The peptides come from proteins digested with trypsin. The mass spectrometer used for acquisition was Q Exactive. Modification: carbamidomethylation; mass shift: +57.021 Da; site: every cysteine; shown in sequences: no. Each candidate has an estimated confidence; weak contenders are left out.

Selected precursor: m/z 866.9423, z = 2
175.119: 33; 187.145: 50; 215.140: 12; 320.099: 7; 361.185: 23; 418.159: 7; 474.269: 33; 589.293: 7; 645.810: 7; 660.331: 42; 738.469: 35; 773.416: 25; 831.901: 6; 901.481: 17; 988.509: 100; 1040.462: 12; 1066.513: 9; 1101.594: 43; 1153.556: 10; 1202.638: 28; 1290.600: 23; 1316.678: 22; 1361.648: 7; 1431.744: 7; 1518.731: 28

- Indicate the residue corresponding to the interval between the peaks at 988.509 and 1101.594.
  A difference of 113.085 is observed; it matches leucine or isoleucine (L/I), residue mass 113.084.

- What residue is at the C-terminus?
  It is arginine (R).

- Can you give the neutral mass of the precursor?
  Using (m/z − 1.00728) × 2, the mass is 1731.870 Da.

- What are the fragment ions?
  [(175.119, "y1"), (361.185, "y3"), (474.269, "y4"), (589.293, "y5"), (660.331, "y6"), (773.416, "y7"), (901.481, "y8"), (988.509, "y9"), (1101.594, "y10"), (1202.638, "y11"), (1316.678, "y12"), (1518.731, "y14"), (215.140, "b2"), (187.145, "a2"), (418.159, "int SDNT")]

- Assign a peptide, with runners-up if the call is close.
  TLSDNTLSQIADIADR
Probability: 0.99

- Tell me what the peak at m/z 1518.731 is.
  The ion observed at m/z 1518.731 is y14. It represents the last 14 residues (SDNTLSQIADIADR), charge 1+.

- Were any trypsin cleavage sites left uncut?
  No, none.

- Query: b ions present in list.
  b2.